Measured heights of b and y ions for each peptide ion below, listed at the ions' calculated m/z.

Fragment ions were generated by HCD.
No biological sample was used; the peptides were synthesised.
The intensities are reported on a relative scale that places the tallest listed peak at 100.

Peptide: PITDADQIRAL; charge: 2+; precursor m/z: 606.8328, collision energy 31
132.102 1 y1
211.144 23 b2
312.192 6 b3
359.240 5 y3
427.219 6 b4
472.324 3 y4
498.256 1 b5
505.767 2 b9^2
600.383 14 y5
613.283 1 b6
715.410 8 y6
786.447 22 y7
901.474 24 y8
1002.521 100 y9
1115.605 19 y10

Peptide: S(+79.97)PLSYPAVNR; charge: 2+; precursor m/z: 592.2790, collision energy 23
175.119 4 y1
265.058 2 b2
289.162 6 y2
360.195 2 y6^2
378.142 40 b3
388.230 2 y3
460.253 7 y8^2
465.174 14 b4
508.780 7 y9^2
556.320 69 y5
628.238 4 b5
719.383 39 y6
806.416 100 y7
919.500 6 y8

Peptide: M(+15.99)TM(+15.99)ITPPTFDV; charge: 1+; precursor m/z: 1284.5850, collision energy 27
249.090 2 b2
396.126 4 b3
509.210 3 b4
578.282 3 y5
610.258 6 b5
675.335 100 y6
707.310 1 b6
776.383 7 y7
1052.479 2 b9

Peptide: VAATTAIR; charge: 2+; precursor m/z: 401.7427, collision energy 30
171.113 41 b2
175.119 8 y1
242.150 5 b3
281.171 1 y5^2
288.203 2 y2
343.198 5 b4
359.240 6 y3
460.288 19 y4
561.336 33 y5
632.373 100 y6
703.410 57 y7

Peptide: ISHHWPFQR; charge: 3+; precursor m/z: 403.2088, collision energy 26
175.119 15 y1
201.123 9 b2
274.153 33 y4^2
303.178 9 y2
331.164 12 b5^2
338.182 7 b3
367.193 4 y5^2
435.722 34 y6^2
450.246 21 y3
475.241 20 b4
504.252 30 y7^2
547.299 100 y4
547.768 99 y8^2
661.320 10 b5
733.378 41 y5
870.437 30 y6

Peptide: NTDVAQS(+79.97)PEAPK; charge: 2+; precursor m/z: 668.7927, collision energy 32
147.113 24 y1
216.098 100 b2
244.166 98 y2
315.203 25 y3
331.125 63 b3
430.193 17 b4
541.298 83 y5
708.296 17 y6
907.392 68 y8
1006.461 29 y9
1121.487 37 y10

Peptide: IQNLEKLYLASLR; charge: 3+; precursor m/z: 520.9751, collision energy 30
175.119 9 y1
242.150 49 b2
280.182 4 y5^2
288.203 5 y2
361.713 1 y6^2
363.711 2 b6^2
375.235 32 y3
420.253 1 b7^2
446.272 100 y4
482.303 1 y8^2
501.785 1 b8^2
559.356 97 y5
603.366 3 y10^2
660.388 14 y11^2
722.420 68 y6
724.417 5 y12^2
726.414 8 b6
835.504 22 y7
839.499 13 b7
1002.562 5 b8

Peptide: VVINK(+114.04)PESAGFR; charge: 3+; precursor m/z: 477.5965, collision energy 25
175.119 4 y1
199.144 39 b2
269.143 1 y5^2
312.228 3 b3
322.187 1 y2
334.708 1 b5^2
379.209 11 y3
382.190 15 y7^2
426.271 1 b4
450.246 9 y4
503.259 32 y8^2
537.278 25 y5
560.281 33 y9^2
616.823 86 y10^2
666.357 21 y11^2
668.409 4 b5
763.373 100 y7
1005.511 8 y8
1119.554 4 y9

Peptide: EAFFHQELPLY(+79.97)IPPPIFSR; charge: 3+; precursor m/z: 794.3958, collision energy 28
175.119 1 y1
310.182 2 y5^2
358.708 14 y6^2
407.235 40 y7^2
501.738 1 b8^2
550.264 7 b9^2
606.806 5 b10^2
619.356 8 y5
632.283 1 b5
690.360 9 y11^2
716.409 17 y6
728.321 14 b11^2
760.341 3 b6
813.462 100 y7
889.384 8 b7
926.546 6 y8
1002.468 36 b8
1169.575 4 y9
1212.605 6 b10
1455.634 5 b11
1568.719 4 b12

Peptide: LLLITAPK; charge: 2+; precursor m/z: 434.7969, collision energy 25
147.113 1 y1
227.175 77 b2
244.166 27 y2
315.203 7 y3
321.713 5 y6^2
340.259 10 b3
378.255 3 y7^2
416.250 20 y4
529.334 27 y5
642.419 100 y6
755.503 14 y7

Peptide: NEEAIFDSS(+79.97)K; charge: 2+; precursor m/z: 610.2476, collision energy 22
147.113 4 y1
244.093 100 b2
373.135 48 b3
401.143 6 y3
444.173 56 b4
488.705 4 y8^2
516.170 16 y4
553.226 10 y9^2
557.257 29 b5
663.239 96 y5
704.325 4 b6
776.323 60 y6
819.352 3 b7
847.360 82 y7
976.402 96 y8
1105.445 3 y9